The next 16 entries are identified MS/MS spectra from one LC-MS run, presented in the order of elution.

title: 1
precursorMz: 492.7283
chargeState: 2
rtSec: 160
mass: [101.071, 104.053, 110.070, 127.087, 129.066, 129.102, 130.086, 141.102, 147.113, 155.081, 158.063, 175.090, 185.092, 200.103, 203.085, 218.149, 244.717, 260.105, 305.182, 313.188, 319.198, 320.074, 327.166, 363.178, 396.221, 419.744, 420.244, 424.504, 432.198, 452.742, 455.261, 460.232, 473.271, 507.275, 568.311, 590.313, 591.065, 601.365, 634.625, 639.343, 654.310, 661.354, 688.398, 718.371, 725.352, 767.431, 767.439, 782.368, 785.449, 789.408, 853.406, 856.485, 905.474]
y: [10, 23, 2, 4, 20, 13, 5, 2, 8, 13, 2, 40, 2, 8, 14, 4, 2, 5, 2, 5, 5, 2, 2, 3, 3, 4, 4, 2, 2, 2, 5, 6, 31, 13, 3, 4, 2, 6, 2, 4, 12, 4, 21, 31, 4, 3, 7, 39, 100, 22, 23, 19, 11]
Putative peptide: MAGAM(+15.99)STTAK
Assignment confidence: 99%
Precursor error: +0.5 ppm
Neutral mass: 983.442 Da
Fragment annotation: {"175.090": "a2", "782.368": "y8", "718.371": "y8-CH4SO", "853.406": "y9", "104.053": "imm(M)", "789.408": "y9-CH4SO", "203.085": "b2", "507.275": "y5", "129.102": "y1-H2O", "654.310": "y6", "147.113": "y1", "200.103": "internal AGA", "319.198": "y3", "260.105": "b3", "130.086": "y1-NH3", "725.352": "y7", "218.149": "y2", "420.244": "y4", "590.313": "y6-CH4SO", "661.354": "y7-CH4SO", "363.178": "y7²⁺"}

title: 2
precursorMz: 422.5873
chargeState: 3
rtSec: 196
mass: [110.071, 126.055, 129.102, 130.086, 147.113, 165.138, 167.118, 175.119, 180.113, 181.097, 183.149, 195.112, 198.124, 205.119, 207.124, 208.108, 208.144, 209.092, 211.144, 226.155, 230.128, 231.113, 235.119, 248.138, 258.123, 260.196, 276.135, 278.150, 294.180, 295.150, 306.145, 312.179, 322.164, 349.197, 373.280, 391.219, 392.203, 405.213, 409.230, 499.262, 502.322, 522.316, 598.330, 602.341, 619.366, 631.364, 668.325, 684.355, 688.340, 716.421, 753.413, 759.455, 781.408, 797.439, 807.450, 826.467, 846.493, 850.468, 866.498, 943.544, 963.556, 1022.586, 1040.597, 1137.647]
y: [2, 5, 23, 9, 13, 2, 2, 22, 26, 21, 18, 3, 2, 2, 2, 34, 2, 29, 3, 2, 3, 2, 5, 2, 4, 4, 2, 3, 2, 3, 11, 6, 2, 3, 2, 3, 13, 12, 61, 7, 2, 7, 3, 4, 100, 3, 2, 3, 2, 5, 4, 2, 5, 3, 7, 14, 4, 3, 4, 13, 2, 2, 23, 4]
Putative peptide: KPPPSKEELLK
Assignment confidence: 90%
Precursor error: +0.8 ppm
Neutral mass: 1264.740 Da
Fragment annotation: {"129.102": "y1-H2O", "1040.597": "y9", "943.544": "y8", "147.113": "y1", "130.086": "y1-NH3", "260.196": "y2", "846.493": "y7", "1137.647": "y10", "631.364": "y5", "226.155": "b2", "1022.586": "y9-H2O", "502.322": "y4", "208.144": "b2-H2O", "373.280": "y3", "759.455": "y6"}

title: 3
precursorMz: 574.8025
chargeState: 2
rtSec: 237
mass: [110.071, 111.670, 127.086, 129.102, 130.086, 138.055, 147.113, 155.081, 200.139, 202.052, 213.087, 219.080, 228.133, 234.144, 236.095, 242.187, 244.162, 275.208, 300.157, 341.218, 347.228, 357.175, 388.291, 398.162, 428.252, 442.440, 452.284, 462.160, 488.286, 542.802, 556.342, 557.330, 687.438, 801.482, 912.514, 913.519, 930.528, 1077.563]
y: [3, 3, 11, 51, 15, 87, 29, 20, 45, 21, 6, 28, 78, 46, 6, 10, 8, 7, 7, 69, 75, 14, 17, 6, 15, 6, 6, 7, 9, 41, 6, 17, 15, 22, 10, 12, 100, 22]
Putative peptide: AM(+15.99)ENIGELKK
Assignment confidence: 99%
Precursor error: -0.2 ppm
Neutral mass: 1147.590 Da
Fragment annotation: {"930.528": "y8", "129.102": "y1-H2O", "542.802": "parent-CH4SO²⁺", "147.113": "y1", "219.080": "b2", "1077.563": "y9", "801.482": "y7", "155.081": "b2-CH4SO", "557.330": "y5-NH3", "388.291": "y3", "687.438": "y6", "130.086": "y1-NH3", "428.252": "internal GELK", "357.175": "internal ENI", "912.514": "y8-H2O", "275.208": "y2", "462.160": "b4", "300.157": "internal IGE", "556.342": "y5-H2O"}

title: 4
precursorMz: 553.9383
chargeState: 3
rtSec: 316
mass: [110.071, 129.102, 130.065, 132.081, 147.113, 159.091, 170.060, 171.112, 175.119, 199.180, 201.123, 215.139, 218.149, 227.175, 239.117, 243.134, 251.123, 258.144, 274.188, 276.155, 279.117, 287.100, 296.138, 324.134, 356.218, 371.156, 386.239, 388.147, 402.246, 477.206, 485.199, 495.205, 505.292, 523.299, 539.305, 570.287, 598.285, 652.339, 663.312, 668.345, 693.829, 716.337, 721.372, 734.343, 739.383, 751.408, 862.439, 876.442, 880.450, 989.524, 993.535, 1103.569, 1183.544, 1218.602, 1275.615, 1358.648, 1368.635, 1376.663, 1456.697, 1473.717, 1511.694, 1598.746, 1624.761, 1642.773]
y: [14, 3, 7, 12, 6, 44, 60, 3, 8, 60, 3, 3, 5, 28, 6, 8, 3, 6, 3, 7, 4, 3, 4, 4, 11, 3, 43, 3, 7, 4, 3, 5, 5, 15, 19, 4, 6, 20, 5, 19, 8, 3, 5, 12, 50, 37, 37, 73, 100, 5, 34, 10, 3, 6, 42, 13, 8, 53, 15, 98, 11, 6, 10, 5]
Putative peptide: WPTGDNIHAEHQVR
Assignment confidence: 99%
Precursor error: +1.0 ppm
Neutral mass: 1658.793 Da
Fragment annotation: {"1473.717": "y13", "876.442": "y7", "1376.663": "y12", "739.383": "y6", "159.091": "imm(W)", "1275.615": "y11", "539.305": "y4", "668.345": "y5", "1456.697": "y13-NH3", "110.071": "imm(H)", "1358.648": "y12-H2O", "734.343": "b13-H2O²⁺", "1103.569": "y9", "175.119": "y1", "402.246": "y3", "1218.602": "y10", "598.285": "internal PTGDNI", "989.524": "y8", "721.372": "y6-H2O", "274.188": "y2", "388.147": "internal TGDN", "371.156": "internal PTGD", "485.199": "internal PTGDN", "287.100": "internal GDN"}

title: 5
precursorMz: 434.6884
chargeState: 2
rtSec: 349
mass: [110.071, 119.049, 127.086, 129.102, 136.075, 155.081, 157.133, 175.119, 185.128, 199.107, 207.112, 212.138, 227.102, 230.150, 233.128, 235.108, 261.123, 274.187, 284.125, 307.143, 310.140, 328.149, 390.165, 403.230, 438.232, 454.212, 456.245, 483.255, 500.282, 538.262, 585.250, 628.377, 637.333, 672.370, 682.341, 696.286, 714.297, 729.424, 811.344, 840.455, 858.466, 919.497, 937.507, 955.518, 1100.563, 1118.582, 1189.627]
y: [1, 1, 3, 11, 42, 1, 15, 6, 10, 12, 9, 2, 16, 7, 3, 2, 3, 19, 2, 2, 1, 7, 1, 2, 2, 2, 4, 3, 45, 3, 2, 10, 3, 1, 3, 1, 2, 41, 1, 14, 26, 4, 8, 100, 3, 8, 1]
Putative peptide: GPEMFC(+57.02)K
Assignment confidence: 90%
Precursor error: +0.4 ppm
Neutral mass: 867.362 Da
Fragment annotation: {"129.102": "y1-H2O", "127.086": "a2", "714.297": "y5", "307.143": "y2", "585.250": "y4", "454.212": "y3", "284.125": "b3", "155.081": "b2", "696.286": "y5-H2O", "811.344": "y6"}
Another precursor seems to contribute: LAYPETKPEVR, 3+, precursor 434.91. Ions: y1 175.119, b2 185.128, y2 274.187, y3 403.230, y4 500.282, y5 628.377, y6 729.424, y7 858.466, y8 955.518, y9 1118.582, y10 1189.627

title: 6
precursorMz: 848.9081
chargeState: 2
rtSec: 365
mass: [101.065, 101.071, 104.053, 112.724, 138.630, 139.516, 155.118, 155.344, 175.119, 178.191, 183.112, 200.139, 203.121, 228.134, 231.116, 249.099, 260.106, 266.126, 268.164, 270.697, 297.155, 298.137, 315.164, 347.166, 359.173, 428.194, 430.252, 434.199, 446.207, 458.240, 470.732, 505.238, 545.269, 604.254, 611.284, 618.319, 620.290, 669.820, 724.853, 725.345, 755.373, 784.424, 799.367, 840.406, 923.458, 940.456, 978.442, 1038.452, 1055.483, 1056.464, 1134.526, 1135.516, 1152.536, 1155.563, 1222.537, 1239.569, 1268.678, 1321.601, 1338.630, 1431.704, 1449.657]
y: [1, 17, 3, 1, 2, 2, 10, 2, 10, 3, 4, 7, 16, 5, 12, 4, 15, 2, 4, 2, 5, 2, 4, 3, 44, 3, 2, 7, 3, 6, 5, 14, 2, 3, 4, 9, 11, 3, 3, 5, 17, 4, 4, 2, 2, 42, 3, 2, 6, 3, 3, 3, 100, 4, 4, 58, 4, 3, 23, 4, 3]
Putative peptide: VMQVSPDGQHLASGDR
Assignment confidence: 99%
Precursor error: +1.0 ppm
Neutral mass: 1695.802 Da
Fragment annotation: {"1152.536": "y11", "1239.569": "y12", "359.173": "b3", "940.456": "y9", "1338.630": "y13", "101.071": "imm(Q)", "755.373": "y7", "203.121": "a2", "260.106": "internal MQ", "505.238": "y5", "231.116": "b2", "620.290": "y12²⁺", "175.119": "y1", "618.319": "y6", "434.199": "y4", "200.139": "internal QV-CO", "1055.483": "y10", "458.240": "b4", "297.155": "internal QVS-H2O", "228.134": "internal QV", "725.345": "y14-NH3²⁺", "470.732": "y9²⁺", "799.367": "y15²⁺", "315.164": "internal QVS", "1222.537": "y12-NH3", "611.284": "y12-H2O²⁺", "724.853": "y14-H2O²⁺", "104.053": "imm(M)", "347.166": "y3", "669.820": "y13²⁺", "1135.516": "y11-NH3", "1134.526": "y11-H2O", "1449.657": "y14-NH3", "1321.601": "y13-NH3", "446.207": "internal MQVS", "545.269": "b5", "1038.452": "y10-NH3", "266.126": "internal QH"}

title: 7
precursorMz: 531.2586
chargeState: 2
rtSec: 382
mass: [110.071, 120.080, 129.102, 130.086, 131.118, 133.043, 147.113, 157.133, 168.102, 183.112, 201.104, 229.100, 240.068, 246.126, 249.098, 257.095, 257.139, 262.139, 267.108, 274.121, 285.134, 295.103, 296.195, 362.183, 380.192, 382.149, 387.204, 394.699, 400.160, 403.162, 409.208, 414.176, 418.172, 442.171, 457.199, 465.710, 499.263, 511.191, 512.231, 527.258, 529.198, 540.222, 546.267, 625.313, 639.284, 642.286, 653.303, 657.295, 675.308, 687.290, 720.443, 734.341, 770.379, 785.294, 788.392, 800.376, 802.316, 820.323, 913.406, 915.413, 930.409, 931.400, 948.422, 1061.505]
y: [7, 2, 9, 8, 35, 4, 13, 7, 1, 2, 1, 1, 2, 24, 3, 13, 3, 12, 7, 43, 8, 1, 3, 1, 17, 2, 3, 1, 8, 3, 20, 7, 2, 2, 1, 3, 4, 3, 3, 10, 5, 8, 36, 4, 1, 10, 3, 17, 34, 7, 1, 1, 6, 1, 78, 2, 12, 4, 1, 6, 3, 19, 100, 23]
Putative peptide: LC(+57.02)IEHFDK
Assignment confidence: 99%
Precursor error: +1.4 ppm
Neutral mass: 1060.503 Da
Fragment annotation: {"948.422": "y7", "788.392": "y6", "274.121": "b2", "546.267": "y4", "675.308": "y5", "246.126": "a2", "1061.505": "parent", "409.208": "y3", "931.400": "y7-NH3", "657.295": "y5-H2O", "380.192": "internal IEH", "147.113": "y1", "262.139": "y2", "527.258": "internal IEHF", "129.102": "y1-H2O", "285.134": "internal HF", "400.160": "internal HFD", "130.086": "y1-NH3", "540.222": "internal C(+57.02)IEH", "267.108": "internal EH", "414.176": "internal EHF", "110.071": "imm(H)", "770.379": "y6-H2O", "133.043": "imm(C(cam))", "625.313": "a5", "930.409": "y7-H2O", "249.098": "internal EH-H2O", "465.710": "y7-H2O²⁺", "257.139": "internal HF-CO", "403.162": "internal C(+57.02)IE", "653.303": "b5", "387.204": "b3", "800.376": "b6", "120.080": "imm(F)", "394.699": "y6²⁺", "362.183": "internal IEH-H2O"}

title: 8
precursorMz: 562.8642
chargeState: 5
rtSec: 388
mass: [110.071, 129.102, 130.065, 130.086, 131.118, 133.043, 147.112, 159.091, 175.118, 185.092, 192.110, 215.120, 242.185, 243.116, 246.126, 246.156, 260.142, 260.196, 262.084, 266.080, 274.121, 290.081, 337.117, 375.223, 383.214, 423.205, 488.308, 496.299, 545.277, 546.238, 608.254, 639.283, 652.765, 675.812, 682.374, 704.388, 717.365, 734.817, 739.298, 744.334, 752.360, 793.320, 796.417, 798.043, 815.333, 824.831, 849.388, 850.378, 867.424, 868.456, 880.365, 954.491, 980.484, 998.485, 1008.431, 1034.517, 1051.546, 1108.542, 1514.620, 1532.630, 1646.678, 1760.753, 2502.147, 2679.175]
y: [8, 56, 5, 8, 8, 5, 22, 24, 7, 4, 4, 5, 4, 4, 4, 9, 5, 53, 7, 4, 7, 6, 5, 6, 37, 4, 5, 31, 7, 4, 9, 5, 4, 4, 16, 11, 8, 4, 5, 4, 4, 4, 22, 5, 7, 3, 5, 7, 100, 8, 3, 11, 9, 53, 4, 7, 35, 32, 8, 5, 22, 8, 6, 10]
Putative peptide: IC(+57.02)EGSEDKERPDQTNPSANWLHAR
Assignment confidence: 90%
Precursor error: +0.3 ppm
Neutral mass: 2809.285 Da
Fragment annotation: {"383.214": "y3", "1051.546": "y9", "496.299": "y4", "159.091": "imm(W)", "796.417": "y6", "682.374": "y5", "954.491": "y8", "2679.175": "y23-H2O", "246.156": "y2", "110.071": "imm(H)", "1034.517": "y9-NH3", "175.118": "y1", "274.121": "b2", "133.043": "imm(C(cam))", "192.110": "y3²⁺", "246.126": "a2", "880.365": "b15²⁺"}

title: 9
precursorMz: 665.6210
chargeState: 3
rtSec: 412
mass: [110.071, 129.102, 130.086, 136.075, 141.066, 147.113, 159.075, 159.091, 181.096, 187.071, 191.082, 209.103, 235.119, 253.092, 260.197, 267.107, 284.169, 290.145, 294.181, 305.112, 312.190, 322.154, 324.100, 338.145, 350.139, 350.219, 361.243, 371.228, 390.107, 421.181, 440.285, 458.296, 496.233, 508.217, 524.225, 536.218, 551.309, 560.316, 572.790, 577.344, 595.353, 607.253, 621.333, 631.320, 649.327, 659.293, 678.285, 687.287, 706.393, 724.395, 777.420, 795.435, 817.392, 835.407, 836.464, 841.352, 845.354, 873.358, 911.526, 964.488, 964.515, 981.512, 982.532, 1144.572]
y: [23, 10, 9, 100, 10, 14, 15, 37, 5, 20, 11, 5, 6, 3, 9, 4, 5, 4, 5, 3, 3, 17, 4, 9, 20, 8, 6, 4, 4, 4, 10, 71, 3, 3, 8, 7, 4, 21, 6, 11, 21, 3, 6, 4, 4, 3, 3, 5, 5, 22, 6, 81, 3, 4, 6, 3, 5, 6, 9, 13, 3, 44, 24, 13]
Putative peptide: ASVC(+57.02)HYHGIEYC(+57.02)LDDR
Assignment confidence: 90%
Precursor error: +0.0 ppm
Neutral mass: 1993.841 Da
Fragment annotation: {"136.075": "imm(Y)", "110.071": "imm(H)", "159.075": "b2", "141.066": "b2-H2O", "421.181": "y6²⁺", "290.145": "y2", "841.352": "y6", "659.293": "b11²⁺", "678.285": "y5"}

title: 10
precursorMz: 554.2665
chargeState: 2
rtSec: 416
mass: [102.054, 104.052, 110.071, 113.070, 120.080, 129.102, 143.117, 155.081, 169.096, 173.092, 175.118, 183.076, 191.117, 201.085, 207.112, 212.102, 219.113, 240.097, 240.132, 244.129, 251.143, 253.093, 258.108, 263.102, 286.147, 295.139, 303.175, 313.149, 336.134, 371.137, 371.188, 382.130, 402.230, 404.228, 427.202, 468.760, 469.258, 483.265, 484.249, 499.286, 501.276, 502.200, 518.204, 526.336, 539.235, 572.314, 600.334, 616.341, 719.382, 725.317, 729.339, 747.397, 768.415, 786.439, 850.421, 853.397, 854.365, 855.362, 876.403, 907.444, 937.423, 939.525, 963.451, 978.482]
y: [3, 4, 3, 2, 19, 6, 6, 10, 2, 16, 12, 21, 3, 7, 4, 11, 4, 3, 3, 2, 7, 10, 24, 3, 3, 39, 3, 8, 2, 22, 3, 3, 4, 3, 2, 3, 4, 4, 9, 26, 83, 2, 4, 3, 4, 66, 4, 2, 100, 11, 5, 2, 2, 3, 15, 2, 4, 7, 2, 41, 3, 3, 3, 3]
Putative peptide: EAGMFAPTQR
Assignment confidence: 99%
Precursor error: +0.5 ppm
Neutral mass: 1106.518 Da
Fragment annotation: {"719.382": "y6", "501.276": "y4", "572.314": "y5", "907.444": "y8", "258.108": "b3", "371.137": "b4-H2O", "183.076": "b2-H2O", "120.080": "imm(F)", "173.092": "a2", "850.421": "y7", "175.118": "y1", "484.249": "y4-NH3", "201.085": "b2", "518.204": "b5-H2O", "219.113": "internal FA", "104.052": "imm(M)", "483.265": "y4-H2O", "240.097": "b3-H2O", "102.054": "a1", "303.175": "y2", "191.117": "internal FA-CO", "286.147": "y2-NH3", "978.482": "y9", "404.228": "y3", "336.134": "internal GMF", "169.096": "internal AP"}

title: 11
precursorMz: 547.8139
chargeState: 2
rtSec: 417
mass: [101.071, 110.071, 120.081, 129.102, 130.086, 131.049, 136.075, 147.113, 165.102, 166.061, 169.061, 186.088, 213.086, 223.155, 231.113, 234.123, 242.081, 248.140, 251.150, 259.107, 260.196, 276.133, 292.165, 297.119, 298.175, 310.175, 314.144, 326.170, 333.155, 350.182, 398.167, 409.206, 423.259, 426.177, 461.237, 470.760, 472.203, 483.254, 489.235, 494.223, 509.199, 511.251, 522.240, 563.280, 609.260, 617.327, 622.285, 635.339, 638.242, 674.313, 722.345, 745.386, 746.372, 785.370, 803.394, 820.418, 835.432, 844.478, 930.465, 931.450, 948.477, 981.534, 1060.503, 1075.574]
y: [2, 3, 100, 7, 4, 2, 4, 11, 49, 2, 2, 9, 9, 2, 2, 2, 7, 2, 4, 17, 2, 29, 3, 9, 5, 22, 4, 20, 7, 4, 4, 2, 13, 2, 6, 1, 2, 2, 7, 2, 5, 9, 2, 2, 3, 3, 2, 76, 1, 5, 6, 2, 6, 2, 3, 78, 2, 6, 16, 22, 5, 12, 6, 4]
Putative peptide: LHDENILLK
Assignment confidence: 90%
Precursor error: +0.1 ppm
Neutral mass: 1093.613 Da
Fragment annotation: {"981.534": "y8", "147.113": "y1", "129.102": "y1-H2O", "844.478": "y7", "722.345": "b6", "130.086": "y1-NH3", "251.150": "b2", "609.260": "b5", "110.071": "imm(H)", "835.432": "b7", "260.196": "y2", "223.155": "a2"}

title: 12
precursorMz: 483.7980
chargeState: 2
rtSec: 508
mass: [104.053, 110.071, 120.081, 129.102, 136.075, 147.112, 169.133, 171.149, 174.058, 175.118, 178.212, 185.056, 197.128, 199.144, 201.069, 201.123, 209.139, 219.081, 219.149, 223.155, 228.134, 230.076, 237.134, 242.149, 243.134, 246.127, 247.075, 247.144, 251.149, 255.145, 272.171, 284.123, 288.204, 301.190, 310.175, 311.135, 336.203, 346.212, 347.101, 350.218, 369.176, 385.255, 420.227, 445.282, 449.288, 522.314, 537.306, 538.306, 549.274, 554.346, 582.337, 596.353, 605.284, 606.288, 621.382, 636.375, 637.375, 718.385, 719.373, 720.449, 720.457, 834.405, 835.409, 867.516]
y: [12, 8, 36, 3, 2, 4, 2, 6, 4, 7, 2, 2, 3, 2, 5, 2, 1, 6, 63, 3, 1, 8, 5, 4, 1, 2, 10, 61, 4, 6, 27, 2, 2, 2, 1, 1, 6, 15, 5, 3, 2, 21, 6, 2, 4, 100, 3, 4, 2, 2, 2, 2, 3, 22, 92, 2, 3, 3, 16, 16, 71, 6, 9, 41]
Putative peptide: VFVVHIPR
Assignment confidence: 99%
Precursor error: +0.4 ppm
Neutral mass: 965.581 Da
Fragment annotation: {"522.314": "y4", "621.382": "y5", "219.149": "a2", "247.144": "b2", "867.516": "y7", "120.081": "imm(F)", "272.171": "y2", "385.255": "y3", "720.449": "y6", "346.212": "b3", "110.071": "imm(H)", "175.118": "y1", "171.149": "internal VV-CO", "336.203": "internal VVH", "255.145": "y2-NH3", "237.134": "internal VH", "251.149": "internal HI", "449.288": "internal VVHI", "350.218": "internal VHI", "223.155": "internal HI-CO", "199.144": "internal VV", "582.337": "b5", "554.346": "a5", "445.282": "b4", "209.139": "internal VH-CO"}

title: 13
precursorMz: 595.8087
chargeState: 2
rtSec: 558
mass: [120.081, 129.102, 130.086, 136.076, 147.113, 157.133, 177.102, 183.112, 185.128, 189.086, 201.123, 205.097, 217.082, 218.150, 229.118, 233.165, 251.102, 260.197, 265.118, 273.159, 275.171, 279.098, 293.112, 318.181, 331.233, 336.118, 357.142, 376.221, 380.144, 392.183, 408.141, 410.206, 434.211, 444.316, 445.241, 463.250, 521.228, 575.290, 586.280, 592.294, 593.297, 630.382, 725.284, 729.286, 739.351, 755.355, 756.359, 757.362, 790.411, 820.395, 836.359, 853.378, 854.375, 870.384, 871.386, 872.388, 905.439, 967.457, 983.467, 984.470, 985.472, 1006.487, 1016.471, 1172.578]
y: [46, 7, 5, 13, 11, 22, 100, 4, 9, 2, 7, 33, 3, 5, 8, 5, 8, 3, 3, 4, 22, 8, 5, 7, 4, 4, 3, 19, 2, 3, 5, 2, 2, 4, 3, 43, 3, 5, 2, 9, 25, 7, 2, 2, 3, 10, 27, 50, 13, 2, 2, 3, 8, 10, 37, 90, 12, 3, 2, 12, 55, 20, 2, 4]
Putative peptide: ALTDC(+57.02)GELALK
Assignment confidence: 90%
Precursor error: +1.3 ppm
Neutral mass: 1189.603 Da
Fragment annotation: {"157.133": "a2", "1006.487": "y9", "790.411": "y7", "905.439": "y8", "147.113": "y1", "185.128": "b2", "129.102": "y1-H2O", "630.382": "y6", "130.086": "y1-NH3", "444.316": "y4", "331.233": "y3", "260.197": "y2", "729.286": "b7-H2O"}

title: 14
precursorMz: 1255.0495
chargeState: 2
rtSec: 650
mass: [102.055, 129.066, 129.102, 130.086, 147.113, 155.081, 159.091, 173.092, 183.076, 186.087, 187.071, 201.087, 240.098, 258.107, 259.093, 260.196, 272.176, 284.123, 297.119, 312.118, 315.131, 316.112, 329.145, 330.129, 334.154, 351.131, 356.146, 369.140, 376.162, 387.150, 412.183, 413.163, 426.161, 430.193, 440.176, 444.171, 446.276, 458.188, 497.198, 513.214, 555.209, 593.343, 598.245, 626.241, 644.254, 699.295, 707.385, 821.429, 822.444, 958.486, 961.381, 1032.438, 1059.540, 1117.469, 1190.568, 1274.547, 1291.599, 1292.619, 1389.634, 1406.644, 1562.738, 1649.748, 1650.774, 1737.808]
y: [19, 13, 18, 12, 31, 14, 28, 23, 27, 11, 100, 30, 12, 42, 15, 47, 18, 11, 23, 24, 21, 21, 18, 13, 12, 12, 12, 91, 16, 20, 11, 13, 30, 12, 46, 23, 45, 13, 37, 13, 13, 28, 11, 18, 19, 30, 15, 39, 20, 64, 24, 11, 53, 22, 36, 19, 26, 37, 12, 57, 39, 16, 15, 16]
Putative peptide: EAEGAGEESSGVDTMTHNNFWLK
Assignment confidence: 99%
Precursor error: -0.8 ppm
Neutral mass: 2508.084 Da
Fragment annotation: {"187.071": "internal EG", "369.140": "b4-H2O", "958.486": "y7", "1406.644": "y11", "1059.540": "y8", "260.196": "y2", "440.176": "b5-H2O", "446.276": "y3", "258.107": "internal AEG", "821.429": "y6", "1562.738": "y13", "497.198": "b6-H2O", "1190.568": "y9", "147.113": "y1", "201.087": "b2", "593.343": "y4", "159.091": "imm(W)", "183.076": "b2-H2O", "312.118": "b3-H2O", "173.092": "a2", "316.112": "internal GEE", "315.131": "internal EGAG", "387.150": "b4", "102.055": "a1", "644.254": "b7", "626.241": "b7-H2O", "129.102": "y1-H2O", "329.145": "internal AEGA", "376.162": "internal NNF", "707.385": "y5", "259.093": "internal EE", "458.188": "b5", "129.066": "internal GA", "330.129": "b3", "430.193": "a5", "130.086": "y1-NH3", "1389.634": "y11-NH3", "240.098": "internal AEG-H2O", "334.154": "internal FW", "186.087": "internal GAG"}

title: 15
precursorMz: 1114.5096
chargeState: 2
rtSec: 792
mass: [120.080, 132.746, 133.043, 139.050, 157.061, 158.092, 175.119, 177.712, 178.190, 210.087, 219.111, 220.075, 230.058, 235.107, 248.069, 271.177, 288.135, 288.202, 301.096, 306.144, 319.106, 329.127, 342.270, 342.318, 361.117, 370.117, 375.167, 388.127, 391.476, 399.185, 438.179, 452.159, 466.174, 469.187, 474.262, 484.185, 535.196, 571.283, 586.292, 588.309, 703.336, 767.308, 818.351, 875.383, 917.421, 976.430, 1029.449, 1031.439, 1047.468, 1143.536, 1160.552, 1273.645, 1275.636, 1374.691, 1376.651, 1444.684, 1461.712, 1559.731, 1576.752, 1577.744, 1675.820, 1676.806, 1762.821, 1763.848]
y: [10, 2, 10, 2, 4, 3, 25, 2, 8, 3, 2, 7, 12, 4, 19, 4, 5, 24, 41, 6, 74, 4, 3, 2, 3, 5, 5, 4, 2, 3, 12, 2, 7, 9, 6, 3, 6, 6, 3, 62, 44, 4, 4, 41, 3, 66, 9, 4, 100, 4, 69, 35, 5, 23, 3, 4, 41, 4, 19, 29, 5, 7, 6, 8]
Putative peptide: C(+57.02)SAFSVDSTLLATGDDNGEIR
Assignment confidence: 99%
Precursor error: -0.7 ppm
Neutral mass: 2227.005 Da
Fragment annotation: {"1047.468": "y10", "319.106": "b3", "1160.552": "y11", "976.430": "y9", "588.309": "y5", "703.336": "y6", "1461.712": "y14", "301.096": "b3-H2O", "875.383": "y8", "1273.645": "y12", "1577.744": "y15 M+1", "175.119": "y1", "288.202": "y2", "1374.691": "y13", "248.069": "b2", "1576.752": "y15", "438.179": "a4", "230.058": "b2-H2O", "133.043": "a1", "120.080": "imm(F)", "1029.449": "y10-H2O", "220.075": "a2", "466.174": "b4", "535.196": "b5-H2O", "306.144": "internal SAF", "474.262": "y4", "571.283": "y5-NH3", "288.135": "internal SAF-H2O", "1675.820": "y16", "271.177": "y2-NH3", "1143.536": "y11-NH3", "235.107": "internal FS", "767.308": "b7", "1444.684": "y14-NH3", "158.092": "y1-NH3", "219.111": "internal AF"}

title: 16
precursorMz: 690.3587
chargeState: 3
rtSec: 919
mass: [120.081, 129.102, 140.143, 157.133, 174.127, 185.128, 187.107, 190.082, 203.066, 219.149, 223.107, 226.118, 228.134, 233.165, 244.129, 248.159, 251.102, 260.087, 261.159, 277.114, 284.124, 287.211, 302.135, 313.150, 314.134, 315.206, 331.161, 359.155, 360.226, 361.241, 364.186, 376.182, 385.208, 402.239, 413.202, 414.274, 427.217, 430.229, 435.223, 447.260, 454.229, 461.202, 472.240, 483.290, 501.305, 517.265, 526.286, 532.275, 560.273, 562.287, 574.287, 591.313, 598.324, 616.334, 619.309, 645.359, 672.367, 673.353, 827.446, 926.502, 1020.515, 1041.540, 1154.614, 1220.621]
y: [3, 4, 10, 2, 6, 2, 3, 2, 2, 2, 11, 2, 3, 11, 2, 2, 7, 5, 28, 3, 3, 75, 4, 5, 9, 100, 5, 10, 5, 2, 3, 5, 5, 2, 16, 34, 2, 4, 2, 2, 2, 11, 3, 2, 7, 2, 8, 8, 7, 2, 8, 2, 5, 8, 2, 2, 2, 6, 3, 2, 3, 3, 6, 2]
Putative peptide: SYLALATETVDM(+15.99)FHILTK
Assignment confidence: 90%
Precursor error: -0.4 ppm
Neutral mass: 2068.054 Da
Fragment annotation: {"223.107": "a2", "251.102": "b2", "129.102": "y1-H2O", "1020.515": "y8", "120.081": "imm(F)", "364.186": "b3", "248.159": "y2", "435.223": "b4", "1220.621": "y10", "361.241": "y3"}

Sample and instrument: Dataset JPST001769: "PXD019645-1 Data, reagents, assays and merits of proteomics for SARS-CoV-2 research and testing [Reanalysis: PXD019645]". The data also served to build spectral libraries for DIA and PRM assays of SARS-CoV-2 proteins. The protease here was trypsin. What were the spectra measured on? Orbitrap Fusion Lumos.